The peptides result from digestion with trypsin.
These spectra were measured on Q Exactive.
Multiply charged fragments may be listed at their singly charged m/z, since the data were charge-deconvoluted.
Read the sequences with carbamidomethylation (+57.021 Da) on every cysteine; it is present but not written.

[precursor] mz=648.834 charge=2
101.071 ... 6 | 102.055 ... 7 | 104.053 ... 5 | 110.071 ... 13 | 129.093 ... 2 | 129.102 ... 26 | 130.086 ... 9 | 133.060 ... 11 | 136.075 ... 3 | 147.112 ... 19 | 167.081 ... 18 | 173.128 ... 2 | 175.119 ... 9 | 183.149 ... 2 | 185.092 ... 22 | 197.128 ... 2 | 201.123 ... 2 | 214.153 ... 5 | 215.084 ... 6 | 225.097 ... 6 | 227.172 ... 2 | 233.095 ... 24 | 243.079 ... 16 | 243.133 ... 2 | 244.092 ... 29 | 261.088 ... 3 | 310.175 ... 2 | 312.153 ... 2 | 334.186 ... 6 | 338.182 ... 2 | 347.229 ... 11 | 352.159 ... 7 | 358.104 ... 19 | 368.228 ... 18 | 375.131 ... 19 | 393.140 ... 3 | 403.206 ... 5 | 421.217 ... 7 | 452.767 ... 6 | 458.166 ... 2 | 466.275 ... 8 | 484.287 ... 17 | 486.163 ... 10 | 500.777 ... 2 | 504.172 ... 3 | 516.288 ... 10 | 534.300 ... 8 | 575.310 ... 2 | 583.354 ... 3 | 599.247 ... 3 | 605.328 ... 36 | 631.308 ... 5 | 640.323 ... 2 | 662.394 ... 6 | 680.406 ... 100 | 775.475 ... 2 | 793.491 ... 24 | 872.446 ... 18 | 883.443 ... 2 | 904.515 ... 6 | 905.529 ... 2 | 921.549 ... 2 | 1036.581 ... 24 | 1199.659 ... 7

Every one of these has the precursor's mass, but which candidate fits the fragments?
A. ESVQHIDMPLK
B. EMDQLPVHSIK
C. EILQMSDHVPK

B = EMDQLPVHSIK. How many b and y ions does each candidate match? 1 for A, 10 for B and 2 for C.

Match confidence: 99%
Annotated peaks:
- y1, 147.112
- y3, 347.229
- y4, 484.287
- y5, 583.354
- y6, 680.406
- y7, 793.491
- y8, 921.549
- y9, 1036.581
- b2, 261.088
- b4, 504.172
- y1-H2O, 129.102
- y1-NH3, 130.086
- y4-H2O, 466.275
- y6-H2O, 662.394
- y7-H2O, 775.475
- y8-NH3, 904.515
- y8-NH3++, 452.767
- y10-H2O++, 575.310
- b2-H2O, 243.079
- b3-H2O, 358.104
- b4-H2O, 486.163
- b5-H2O, 599.247
- a1, 102.055
- a2, 233.095
- precursor-NH3++, 640.323
- int SI-CO, 173.128
- int PV, 197.128
- int SI, 201.123
- int HS, 225.097
- int DQ, 244.092
- int PVH, 334.186
- int HSI, 338.182
- int MDQ, 375.131
- int PVHS, 421.217
- int PVHSI, 534.300
- immonium Q, 101.071
- immonium M, 104.053
- immonium H, 110.071